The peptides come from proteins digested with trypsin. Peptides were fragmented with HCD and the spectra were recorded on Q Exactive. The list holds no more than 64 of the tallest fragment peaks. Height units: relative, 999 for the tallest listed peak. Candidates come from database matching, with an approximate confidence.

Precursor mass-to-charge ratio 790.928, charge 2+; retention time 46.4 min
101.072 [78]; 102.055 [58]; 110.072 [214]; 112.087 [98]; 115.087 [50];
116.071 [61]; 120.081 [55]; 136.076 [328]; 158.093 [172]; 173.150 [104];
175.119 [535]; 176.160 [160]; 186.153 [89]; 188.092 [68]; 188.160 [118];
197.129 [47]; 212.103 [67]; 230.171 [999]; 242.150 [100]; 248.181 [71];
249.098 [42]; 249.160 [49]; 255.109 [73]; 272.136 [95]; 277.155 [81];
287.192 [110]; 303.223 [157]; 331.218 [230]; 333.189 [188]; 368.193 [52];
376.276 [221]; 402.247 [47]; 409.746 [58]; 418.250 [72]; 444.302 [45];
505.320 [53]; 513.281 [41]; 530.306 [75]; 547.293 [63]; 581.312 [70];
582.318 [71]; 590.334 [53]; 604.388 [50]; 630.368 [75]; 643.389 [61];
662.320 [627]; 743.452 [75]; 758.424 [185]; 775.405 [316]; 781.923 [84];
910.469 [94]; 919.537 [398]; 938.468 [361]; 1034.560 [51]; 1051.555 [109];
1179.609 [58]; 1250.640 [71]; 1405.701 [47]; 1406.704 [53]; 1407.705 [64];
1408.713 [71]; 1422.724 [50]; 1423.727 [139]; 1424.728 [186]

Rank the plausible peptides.
[TMT6plex]-TSEDLYLQLNR
ID confidence: 0.99
Could also be: -

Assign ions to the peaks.
101.072  immonium Q
102.055  immonium E
112.087  immonium R-NH3
136.076  immonium Y
158.093  y1-NH3+
175.119  y1+
230.171  cleaved tag
242.150  int LQ
249.160  int LY-CO
272.136  y2-NH3+
277.155  int LY
303.223  a1+
331.218  b1+
402.247  y3+
418.250  b2+
513.281  y4-NH3+
530.306  y4+
547.293  b3+
643.389  y5+
662.320  b4+
775.405  b5+
781.923  precursor-H2O++
910.469  a6+
919.537  y7+
938.468  b6+
1034.560  y8+
1051.555  b7+
1179.609  b8+
1250.640  y10+

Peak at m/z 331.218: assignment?
The ion b1+ accounts for m/z 331.218: the first residue (T), charge 1+.

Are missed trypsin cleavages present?
No missed cleavages.

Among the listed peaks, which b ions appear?
b1, b2, b3, b4, b5, b6, b7 and b8.

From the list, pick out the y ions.
y1, y3, y4, y5, y7, y8 and y10.